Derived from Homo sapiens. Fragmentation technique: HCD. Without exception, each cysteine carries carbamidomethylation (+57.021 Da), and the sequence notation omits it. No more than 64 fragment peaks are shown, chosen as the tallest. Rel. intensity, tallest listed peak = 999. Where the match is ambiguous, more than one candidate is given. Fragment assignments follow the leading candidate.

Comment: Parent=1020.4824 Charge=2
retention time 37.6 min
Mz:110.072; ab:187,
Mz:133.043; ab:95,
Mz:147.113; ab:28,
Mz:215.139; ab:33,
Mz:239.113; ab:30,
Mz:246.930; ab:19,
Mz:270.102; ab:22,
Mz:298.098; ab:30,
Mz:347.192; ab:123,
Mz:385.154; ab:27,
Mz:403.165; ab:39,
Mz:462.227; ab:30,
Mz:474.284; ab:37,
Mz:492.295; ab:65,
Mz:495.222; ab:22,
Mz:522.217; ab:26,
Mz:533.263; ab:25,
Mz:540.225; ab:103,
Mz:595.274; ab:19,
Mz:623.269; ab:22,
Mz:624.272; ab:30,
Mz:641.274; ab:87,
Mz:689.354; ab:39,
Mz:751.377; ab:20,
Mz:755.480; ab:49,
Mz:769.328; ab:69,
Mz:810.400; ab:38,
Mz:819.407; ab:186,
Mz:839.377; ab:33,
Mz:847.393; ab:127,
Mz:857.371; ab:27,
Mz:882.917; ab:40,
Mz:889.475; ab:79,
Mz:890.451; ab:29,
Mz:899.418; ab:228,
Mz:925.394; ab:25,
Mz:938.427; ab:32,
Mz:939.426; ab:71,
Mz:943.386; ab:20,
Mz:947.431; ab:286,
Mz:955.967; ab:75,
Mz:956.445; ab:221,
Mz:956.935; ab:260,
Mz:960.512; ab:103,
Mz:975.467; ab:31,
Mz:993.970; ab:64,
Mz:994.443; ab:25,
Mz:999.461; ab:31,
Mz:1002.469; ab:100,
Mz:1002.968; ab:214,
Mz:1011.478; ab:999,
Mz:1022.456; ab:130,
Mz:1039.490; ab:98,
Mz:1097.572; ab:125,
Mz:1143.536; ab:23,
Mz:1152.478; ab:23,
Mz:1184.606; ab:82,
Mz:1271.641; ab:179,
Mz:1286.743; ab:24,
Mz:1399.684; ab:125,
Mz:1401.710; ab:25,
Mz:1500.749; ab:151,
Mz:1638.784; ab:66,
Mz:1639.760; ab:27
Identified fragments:
110.072  immonium H
133.043  immonium C(cam)
147.113  y(1)
215.139  a(2)
239.113  internal HT
270.102  internal CH-CO
298.098  internal CH
347.192  y(3)
385.154  b(3)-H2O
403.165  b(3)
462.227  y(4)
522.217  b(4)-H2O
533.263  y(5)
540.225  b(4)
623.269  b(5)-H2O
641.274  b(5)
689.354  y(6)
769.328  b(6)
810.400  y(15)-H2O^2
819.407  y(15)^2
847.393  b(15)^2
882.917  b(16)^2
889.475  y(8)
899.418  y(16)^2
925.394  b(8)-H2O
938.427  b(17)-H2O^2
943.386  b(8)
947.431  b(17)^2
955.967  y(17)^2
960.512  y(9)
1011.478  p-H2O^2
1097.572  y(10)
1184.606  y(11)
1271.641  y(12)
1399.684  y(13)
1500.749  y(14)
Best candidate: ELCHTQSSHASLRADAEK (0.99)
Mods: only the fixed ones
Elemental formula: C82H134N28O31S
Theoretical neutral mass: 2038.9491 Da
Precursor error: +0.6 ppm
Explained intensity: 69%
Bond coverage: 16 of 17
Source protein: Ribosome-binding protein 1 (RRBP1, Q9P2E9)
Position in protein: 890-907
Taxon: Homo sapiens
Measured neutral mass: 2038.950 Da
Order not fixed by the main ion series: S11-L12